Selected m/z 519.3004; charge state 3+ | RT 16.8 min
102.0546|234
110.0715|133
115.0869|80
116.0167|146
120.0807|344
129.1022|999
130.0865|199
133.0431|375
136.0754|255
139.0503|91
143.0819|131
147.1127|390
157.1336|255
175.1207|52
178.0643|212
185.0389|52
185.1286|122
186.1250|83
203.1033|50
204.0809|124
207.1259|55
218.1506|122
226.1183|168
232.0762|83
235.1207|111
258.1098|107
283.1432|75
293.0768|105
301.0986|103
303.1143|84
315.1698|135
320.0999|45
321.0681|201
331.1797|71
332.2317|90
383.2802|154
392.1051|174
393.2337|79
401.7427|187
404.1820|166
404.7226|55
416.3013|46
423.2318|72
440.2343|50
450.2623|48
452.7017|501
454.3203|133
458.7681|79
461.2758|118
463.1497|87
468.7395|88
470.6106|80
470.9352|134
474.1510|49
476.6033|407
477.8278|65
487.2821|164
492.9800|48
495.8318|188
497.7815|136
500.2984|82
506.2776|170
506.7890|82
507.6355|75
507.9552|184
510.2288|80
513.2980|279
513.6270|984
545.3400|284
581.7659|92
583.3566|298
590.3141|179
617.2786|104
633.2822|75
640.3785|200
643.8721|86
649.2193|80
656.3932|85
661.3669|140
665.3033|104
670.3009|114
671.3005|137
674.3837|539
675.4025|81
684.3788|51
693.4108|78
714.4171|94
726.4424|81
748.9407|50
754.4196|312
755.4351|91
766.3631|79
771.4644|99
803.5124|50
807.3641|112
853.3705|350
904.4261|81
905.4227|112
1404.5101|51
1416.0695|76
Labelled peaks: immonium E 102.0546, y1-18 129.1022, y1-17 130.0865, y1 147.1127, AEG internal 258.1098, b3 383.2802, y6-17^2 393.2337, y6^2 401.7427, y3 416.3013, b4 454.3203, y7^2 458.7681, y8^2 487.2821, b9^2 506.2776, prec-18^3 513.2980, prec-17^3 513.6270, y4 545.3400, b5 583.3566, b6 640.3785, y5 674.3837, b7 754.4196
Proposed sequence: RLIAEGNKEELRK
Confidence: firm
Elemental formula: C66H118N22O21
Intensity explained: 38%
Source protein: Phosphopentomutase (PGM2, Q96G03)
Protein positions: 37-49
Taxon: Homo sapiens
Stretches of unproven order: R1-I3, L11-R12

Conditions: The sample derives from Homo sapiens. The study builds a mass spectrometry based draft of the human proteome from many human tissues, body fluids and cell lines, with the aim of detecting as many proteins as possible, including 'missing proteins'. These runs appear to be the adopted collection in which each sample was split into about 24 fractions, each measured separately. Cleavage enzyme: trypsin. The spectra were recorded with HCD fragmentation.